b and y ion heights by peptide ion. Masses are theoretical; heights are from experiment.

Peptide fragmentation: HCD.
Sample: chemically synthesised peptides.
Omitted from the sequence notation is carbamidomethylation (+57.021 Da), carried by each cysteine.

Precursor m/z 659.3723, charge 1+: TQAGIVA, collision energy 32
- 189.1234 : 2100 (y2)
- 230.1135 : 10000 (b2)
- 301.1506 : 3601 (b3)
- 302.2074 : 200 (y3)
- 358.1721 : 8999 (b4)
- 430.2660 : 400 (y5)
- 471.2562 : 4199 (b5)
- 570.3246 : 900 (b6)

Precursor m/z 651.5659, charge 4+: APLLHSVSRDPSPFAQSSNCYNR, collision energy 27
- 169.0972 : 645 (b2)
- 175.1190 : 538 (y1)
- 282.1812 : 538 (b3)
- 289.1619 : 968 (y2)
- 306.6316 : 538 (y4++)
- 363.6530 : 538 (y5++)
- 395.2653 : 323 (b4)
- 407.1690 : 538 (y6++)
- 420.8947 : 215 (b12+++)
- 450.6851 : 753 (y7++)
- 452.2252 : 2151 (y3)
- 453.2456 : 1183 (b13+++)
- 502.2684 : 860 (b14+++)
- 514.7144 : 323 (y8++)
- 525.9474 : 1720 (b15+++)
- 532.3242 : 538 (b5)
- 538.7960 : 645 (b10++)
- 550.2329 : 107 (y9++)
- 568.6337 : 538 (b16+++)
- 587.3224 : 107 (b11++)
- 597.6443 : 968 (b17+++)
- 612.2559 : 2688 (y4)
- 630.8384 : 5591 (b12++)
- 679.3647 : 430 (b13++)
- 718.0129 : 430 (b20+++)
- 726.2988 : 4302 (y5)
- 736.9995 : 215 (y19+++)
- 752.8990 : 10000 (b14++)
- 788.4175 : 7310 (b15++)
- 813.3308 : 3655 (y6)
- 852.4468 : 3765 (b16++)
- 895.9628 : 1183 (b17++)
- 900.3629 : 5161 (y7)
- 939.4789 : 323 (b18++)
- 996.5003 : 430 (b19++)
- 1028.4214 : 968 (y8)
- 1076.5847 : 538 (b10)
- 1260.6696 : 215 (b12)

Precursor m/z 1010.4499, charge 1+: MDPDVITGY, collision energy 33
- 182.0812 : 400 (y1)
- 239.1026 : 500 (y2)
- 247.0747 : 1700 (b2)
- 340.1503 : 900 (y3)
- 344.1275 : 200 (b3)
- 453.2344 : 400 (y4)
- 459.1544 : 3401 (b4)
- 558.2228 : 10000 (b5)
- 671.3069 : 3101 (b6)
- 764.3825 : 700 (y7)
- 772.3546 : 900 (b7)
- 829.3760 : 300 (b8)

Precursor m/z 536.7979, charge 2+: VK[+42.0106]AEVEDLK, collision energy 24
- 147.1128 : 500 (y1)
- 260.1969 : 2000 (y2)
- 270.1812 : 5698 (b2)
- 341.2183 : 1100 (b3)
- 375.2238 : 300 (y3)
- 470.2609 : 500 (b4)
- 487.2637 : 3201 (y8++)
- 504.2664 : 400 (y4)
- 569.3293 : 300 (b5)
- 603.3348 : 600 (y5)
- 698.3719 : 200 (b6)
- 732.3774 : 1500 (y6)
- 803.4146 : 10000 (y7)
- 813.3989 : 800 (b7)
- 926.4829 : 100 (b8)
- 973.5201 : 900 (y8)

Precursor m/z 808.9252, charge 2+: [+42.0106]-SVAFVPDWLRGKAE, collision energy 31
- 229.1183 : 1300 (b2)
- 300.1554 : 10000 (b3)
- 404.2140 : 100 (y4)
- 430.2429 : 100 (y7++)
- 447.2238 : 6201 (b4)
- 536.2827 : 2000 (y9++)
- 546.2922 : 700 (b5)
- 560.3151 : 200 (y5)
- 585.8170 : 700 (y10++)
- 659.3511 : 300 (y11++)
- 673.3992 : 200 (y6)
- 694.8697 : 400 (y12++)
- 735.3986 : 200 (b13++)
- 744.4039 : 100 (y13++)
- 859.4785 : 1100 (y7)
- 974.5054 : 200 (y8)
- 1071.5582 : 9702 (y9)
- 1170.6266 : 1500 (y10)
- 1317.6949 : 900 (y11)
- 1388.7321 : 300 (y12)

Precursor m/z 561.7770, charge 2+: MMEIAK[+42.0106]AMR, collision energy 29
- 175.1190 : 900 (y1)
- 263.0883 : 3301 (b2)
- 306.1594 : 400 (y2)
- 366.2153 : 300 (y6++)
- 377.1966 : 2100 (y3)
- 392.1308 : 4199 (b3)
- 496.2568 : 200 (y8++)
- 547.3021 : 2500 (y4)
- 618.3392 : 7402 (y5)
- 731.4233 : 5298 (y6)
- 860.4658 : 10000 (y7)
- 991.5063 : 3201 (y8)

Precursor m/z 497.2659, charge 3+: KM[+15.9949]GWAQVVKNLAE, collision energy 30
- 148.0604 : 10000 (y1)
- 219.0975 : 1300 (y2)
- 276.1376 : 200 (b2)
- 295.6414 : 600 (b5++)
- 337.1976 : 300 (y6++)
- 359.6707 : 800 (b6++)
- 409.2049 : 500 (b7++)
- 446.2245 : 200 (y4)
- 519.2384 : 800 (b4)
- 522.7866 : 400 (b9++)
- 574.3195 : 1400 (y5)
- 579.3193 : 300 (y10++)
- 579.8080 : 2700 (b10++)
- 590.2755 : 1899 (b5)
- 607.8300 : 100 (y11++)
- 636.3501 : 2300 (b11++)
- 671.8687 : 1500 (b12++)
- 673.3879 : 2700 (y6)
- 718.3341 : 2100 (b6)
- 772.4564 : 1400 (y7)
- 817.4025 : 1000 (b7)
- 916.4709 : 1300 (b8)
- 1044.5659 : 100 (b9)

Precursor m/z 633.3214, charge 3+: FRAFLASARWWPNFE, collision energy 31
- 148.0604 : 2100 (y1)
- 295.1288 : 2400 (y2)
- 318.1868 : 100 (b5++)
- 409.1718 : 100 (y3)
- 506.2245 : 1700 (y4)
- 510.7905 : 1899 (b9++)
- 522.2823 : 400 (b4)
- 603.8302 : 1600 (b10++)
- 635.3664 : 600 (b5)
- 692.3038 : 100 (y5)
- 696.8698 : 10000 (b11++)
- 706.4035 : 400 (b6)
- 745.3962 : 300 (b12++)
- 793.4355 : 200 (b7)
- 802.4177 : 10000 (b13++)
- 875.9519 : 1100 (b14++)

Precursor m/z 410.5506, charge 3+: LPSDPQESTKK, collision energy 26
- 147.1128 : 900 (y1)
- 211.1441 : 700 (b2)
- 232.1474 : 300 (y4++)
- 275.2078 : 400 (y2)
- 376.2554 : 400 (y3)
- 409.2243 : 5498 (y7++)
- 413.2031 : 1600 (b4)
- 463.2875 : 1801 (y4)
- 466.7378 : 600 (y8++)
- 510.2558 : 1700 (b5)
- 558.7802 : 10000 (y10++)
- 592.3301 : 1700 (y5)
- 638.3144 : 400 (b6)
- 720.3887 : 400 (y6)
- 817.4414 : 3000 (y7)
- 932.4683 : 800 (y8)
- 1019.5004 : 900 (y9)